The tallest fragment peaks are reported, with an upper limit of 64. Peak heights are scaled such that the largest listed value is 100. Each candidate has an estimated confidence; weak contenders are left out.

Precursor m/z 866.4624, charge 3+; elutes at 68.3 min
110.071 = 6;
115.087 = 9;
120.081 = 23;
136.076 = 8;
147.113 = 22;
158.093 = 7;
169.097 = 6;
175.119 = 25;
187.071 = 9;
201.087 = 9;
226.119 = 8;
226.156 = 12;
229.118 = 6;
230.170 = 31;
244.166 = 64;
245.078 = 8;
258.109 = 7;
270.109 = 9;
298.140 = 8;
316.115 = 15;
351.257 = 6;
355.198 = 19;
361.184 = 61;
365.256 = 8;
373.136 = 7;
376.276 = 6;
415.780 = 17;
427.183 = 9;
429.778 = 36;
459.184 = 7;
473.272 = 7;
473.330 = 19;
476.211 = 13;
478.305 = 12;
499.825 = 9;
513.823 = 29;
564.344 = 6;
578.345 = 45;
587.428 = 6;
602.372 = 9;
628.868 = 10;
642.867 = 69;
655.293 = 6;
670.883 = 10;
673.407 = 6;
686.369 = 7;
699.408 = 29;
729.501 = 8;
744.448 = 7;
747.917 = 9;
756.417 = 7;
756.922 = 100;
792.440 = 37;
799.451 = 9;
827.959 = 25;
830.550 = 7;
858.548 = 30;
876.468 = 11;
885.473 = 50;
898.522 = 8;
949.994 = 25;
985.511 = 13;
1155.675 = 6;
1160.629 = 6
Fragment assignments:
376.28	y1
473.33	y2
602.37	y3
673.41	y4
744.45	y5
230.17	intact tag
Assignment: K[TMT6plex]AAEPAEELDAADEALAAEPK[TMT6plex] [uncertain]; alternatively [TMT6plex]-KAAEPAEELDAADEALAAEPK[TMT6plex] [outside chance]
Measured neutral mass: 2596.365 Da

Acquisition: Source species: Drosophila melanogaster. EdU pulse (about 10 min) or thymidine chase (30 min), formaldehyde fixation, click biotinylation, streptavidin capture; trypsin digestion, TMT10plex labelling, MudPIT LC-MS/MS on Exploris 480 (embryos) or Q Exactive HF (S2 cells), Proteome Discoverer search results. Sample details: extract: iPOND streptavidin pull-down of EdU-labelled nascent chromatin; multiplexed conditions: EdU pulse and thymidine chase replicates. Digestion of the proteins employed trypsin. For these spectra the fragmentation method was HCD.